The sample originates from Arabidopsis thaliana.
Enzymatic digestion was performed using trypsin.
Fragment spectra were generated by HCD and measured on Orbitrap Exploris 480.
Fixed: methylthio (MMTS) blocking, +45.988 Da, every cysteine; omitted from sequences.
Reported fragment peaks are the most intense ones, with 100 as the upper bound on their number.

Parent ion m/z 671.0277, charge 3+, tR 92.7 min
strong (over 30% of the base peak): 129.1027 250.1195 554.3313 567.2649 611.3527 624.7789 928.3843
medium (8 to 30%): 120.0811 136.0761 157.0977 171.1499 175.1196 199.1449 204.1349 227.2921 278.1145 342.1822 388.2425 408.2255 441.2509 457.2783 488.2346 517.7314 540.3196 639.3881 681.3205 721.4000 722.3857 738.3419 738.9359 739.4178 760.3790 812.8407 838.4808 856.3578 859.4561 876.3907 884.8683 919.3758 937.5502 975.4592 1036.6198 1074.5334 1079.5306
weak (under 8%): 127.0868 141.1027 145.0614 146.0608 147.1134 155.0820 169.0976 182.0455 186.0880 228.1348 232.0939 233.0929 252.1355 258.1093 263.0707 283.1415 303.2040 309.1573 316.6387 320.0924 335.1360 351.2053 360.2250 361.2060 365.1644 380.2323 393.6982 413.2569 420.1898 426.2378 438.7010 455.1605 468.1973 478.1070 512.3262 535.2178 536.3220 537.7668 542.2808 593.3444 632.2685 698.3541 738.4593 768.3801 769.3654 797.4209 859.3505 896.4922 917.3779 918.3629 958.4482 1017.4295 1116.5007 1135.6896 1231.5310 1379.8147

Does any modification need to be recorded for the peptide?
No modifications to list.

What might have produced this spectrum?
NYGEAPPFVVVVQGPPGVGK, 0.99

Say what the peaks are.
y1 +K (147.1134), y2 +G (204.1349), y3 +V (303.2040), y4 +G (360.2250), y5 +P (457.2783), y6 +P (554.3313), y7 +G (611.3527), y8 +Q (739.4178), y9 +V (838.4808), y10 +V (937.5502), y11 +V (1036.6198), y12 +V (1135.6896), y14 +PF (1379.8147), y15++ +P (738.9359), b2 +NY (278.1145), b3 +G (335.1360), b5 +EA (535.2178), b6 +P (632.2685), b8 +PF (876.3907), b9 +V (975.4592), b10 +V (1074.5334), y1-H2O (129.1027), y8-NH3 (722.3857), a2 (250.1195), int(GPP) (252.1355), int(GEA) (258.1093), int(QGP) (283.1415), int(GPPG) (309.1573), int(PPF) (342.1822), int(PPGV) (351.2053), int(PPGVG) (408.2255), int(PPFV) (441.2509), int(PPFVV) (540.3196), int(PPFVVV) (639.3881), imm F (120.0811), imm Y (136.0761)

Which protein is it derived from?
Bms1-type G domain-containing protein (AXX17_At1g06360, A0A178WK84), residues 77 to 96 (not unique: other genes encoding it, 5).